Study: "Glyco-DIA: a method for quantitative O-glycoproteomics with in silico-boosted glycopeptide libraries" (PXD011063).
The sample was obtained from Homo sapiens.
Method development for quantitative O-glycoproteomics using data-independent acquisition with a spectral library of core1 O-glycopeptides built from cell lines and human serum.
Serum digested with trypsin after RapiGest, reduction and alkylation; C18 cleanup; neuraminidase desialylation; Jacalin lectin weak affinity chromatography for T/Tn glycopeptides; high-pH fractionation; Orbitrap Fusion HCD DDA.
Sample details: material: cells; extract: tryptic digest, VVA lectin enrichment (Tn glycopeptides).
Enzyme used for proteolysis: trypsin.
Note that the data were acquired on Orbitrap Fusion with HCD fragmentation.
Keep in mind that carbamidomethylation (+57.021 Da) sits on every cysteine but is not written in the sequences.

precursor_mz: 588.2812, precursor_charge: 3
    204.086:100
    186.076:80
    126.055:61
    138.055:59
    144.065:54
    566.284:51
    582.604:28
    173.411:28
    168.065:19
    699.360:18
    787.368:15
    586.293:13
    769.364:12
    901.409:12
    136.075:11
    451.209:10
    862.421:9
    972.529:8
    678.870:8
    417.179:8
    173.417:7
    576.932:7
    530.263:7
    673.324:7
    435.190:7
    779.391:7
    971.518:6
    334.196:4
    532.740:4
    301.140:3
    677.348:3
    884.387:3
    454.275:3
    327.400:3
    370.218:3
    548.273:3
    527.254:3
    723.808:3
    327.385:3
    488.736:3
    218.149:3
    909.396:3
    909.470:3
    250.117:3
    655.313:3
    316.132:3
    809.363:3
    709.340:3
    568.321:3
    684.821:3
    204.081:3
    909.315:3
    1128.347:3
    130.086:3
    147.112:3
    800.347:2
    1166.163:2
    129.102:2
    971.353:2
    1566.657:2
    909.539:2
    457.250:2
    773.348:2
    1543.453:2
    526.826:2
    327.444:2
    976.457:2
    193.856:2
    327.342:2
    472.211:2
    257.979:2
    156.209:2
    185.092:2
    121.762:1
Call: RAAASESNNYMNHVAK
Confidence in the match: 0.99
Elemental formula: C72H115N25O25S
Share of listed intensity explained: 22%
Bonds covered: 12 of 15
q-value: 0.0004
From protein: D-glucuronyl C5-epimerase (GLCE, O94923)
Organism: Homo sapiens
Interpreted peaks: 147.112 -> y1 | 218.149 -> y2 | 454.275 -> y4 | 568.321 -> y5 | 699.360 -> y6 | 862.421 -> y7 | 976.457 -> y8 | 488.736 -> y8++ | 370.218 -> b4 | 457.250 -> b5 | 586.293 -> b6 | 673.324 -> b7 | 787.368 -> b8 | 901.409 -> b9 | 451.209 -> b9++ | 532.740 -> b10++ | 723.808 -> b13++ | 773.348 -> b14++ | 129.102 -> y1-H2O | 130.086 -> y1-NH3 | 655.313 -> b7-H2O | 884.387 -> b9-NH3 | 800.347 -> b15-NH3++ | 582.604 -> p-NH3+++ | 136.075 -> imm(Y)